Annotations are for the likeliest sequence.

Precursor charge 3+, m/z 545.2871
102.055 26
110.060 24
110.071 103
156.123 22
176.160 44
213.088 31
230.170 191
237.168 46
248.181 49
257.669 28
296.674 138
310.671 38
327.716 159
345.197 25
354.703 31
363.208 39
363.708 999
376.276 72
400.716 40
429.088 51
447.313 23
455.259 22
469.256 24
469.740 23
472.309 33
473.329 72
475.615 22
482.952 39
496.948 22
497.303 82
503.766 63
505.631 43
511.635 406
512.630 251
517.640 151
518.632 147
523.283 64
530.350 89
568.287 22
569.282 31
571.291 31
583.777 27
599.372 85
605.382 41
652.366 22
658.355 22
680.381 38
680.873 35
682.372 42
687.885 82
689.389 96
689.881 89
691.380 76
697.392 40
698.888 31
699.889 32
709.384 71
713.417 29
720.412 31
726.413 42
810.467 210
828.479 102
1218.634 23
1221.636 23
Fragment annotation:
376.276  y1 +K[TMT6plex]
473.329  y2 +P
237.168  y2^2
530.350  y3 +G
257.669  b2^2 +[TMT6plex]-QR
726.413  b4 +PD
363.708  b4^2
469.256  b6^2 +PN
599.372  y4-H3PO4
713.417  y5-H3PO4
810.467  y6-H3PO4
497.303  b2-NH3
709.384  b4-NH3
354.703  b4-H2O^2
503.766  b7-H3PO4^2
512.630  precursor-H3PO4^3
213.088  int PD
230.170  cleaved tag
Possible identities:
* [TMT6plex]-QRPDPNS[Phospho]GPK[TMT6plex] (prob. 99%)
Modifications: a TMT 6/10/11-plex tag on the N-terminus, phosphorylation on S7 and a TMT 6/10/11-plex tag on K10; Precursor error: +0.2 ppm; Explained intensity: 47%; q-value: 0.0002; Source protein: Solute carrier family 38 member 10 (Slc38a10, E9PT23); Position in protein: 994-1003; Organism: Rattus norvegicus; Observed mass: 1632.839 Da

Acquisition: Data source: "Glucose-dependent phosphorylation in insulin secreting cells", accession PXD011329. Species sampled: Rattus norvegicus. Experimental condition: strain: INS-1E; material: cell lysate; medium: Krebs-Ringer bicarbonate HEPES buffer; extract: TiO2 phosphopeptide-enriched; multiplexed conditions: high glucose 16.7 mM and low glucose 2.5 mM at 5, 30 and 60 min. The peptides result from digestion with trypsin. Instrument used: LTQ Orbitrap Elite.